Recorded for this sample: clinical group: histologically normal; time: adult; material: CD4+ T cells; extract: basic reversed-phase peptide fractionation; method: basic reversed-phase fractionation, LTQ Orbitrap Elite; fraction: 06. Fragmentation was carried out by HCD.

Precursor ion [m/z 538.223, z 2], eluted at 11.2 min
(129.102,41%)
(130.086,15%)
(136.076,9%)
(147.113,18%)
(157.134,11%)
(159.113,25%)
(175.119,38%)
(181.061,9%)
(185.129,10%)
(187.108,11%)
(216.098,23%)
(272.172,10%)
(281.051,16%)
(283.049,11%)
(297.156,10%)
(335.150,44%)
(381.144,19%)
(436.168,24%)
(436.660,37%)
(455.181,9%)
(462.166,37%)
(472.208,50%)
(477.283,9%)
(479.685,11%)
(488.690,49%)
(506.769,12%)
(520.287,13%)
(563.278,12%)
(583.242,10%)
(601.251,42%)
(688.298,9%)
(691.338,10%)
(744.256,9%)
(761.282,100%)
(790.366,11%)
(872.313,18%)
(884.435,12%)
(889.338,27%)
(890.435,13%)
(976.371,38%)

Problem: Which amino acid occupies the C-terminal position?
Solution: Arginine (R).

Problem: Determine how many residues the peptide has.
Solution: 8 residues in total.

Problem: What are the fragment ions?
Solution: 159.11 (a2), 175.12 (y1), 187.11 (b2), 216.10 (SQ internal), 297.16 (b3-H2O), 335.15 (y2), 381.14 (y5++), 436.17 (y6-H2O++), 436.66 (y6-NH3++), 455.18 (y3-NH3), 472.21 (y3), 479.69 (y7-H2O++), 488.69 (y7++), 583.24 (y4-H2O), 601.25 (y4), 744.26 (y5-NH3), 761.28 (y5), 872.31 (y6-NH3), 889.34 (y6), 976.37 (y7)

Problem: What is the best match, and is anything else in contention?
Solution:
1) VSQC[Carbamidomethyl]EHC[Carbamidomethyl]R (confidence 0.99)

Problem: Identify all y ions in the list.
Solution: y1, y2, y3, y4, y5, y6 and y7.

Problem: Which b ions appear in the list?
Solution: b2.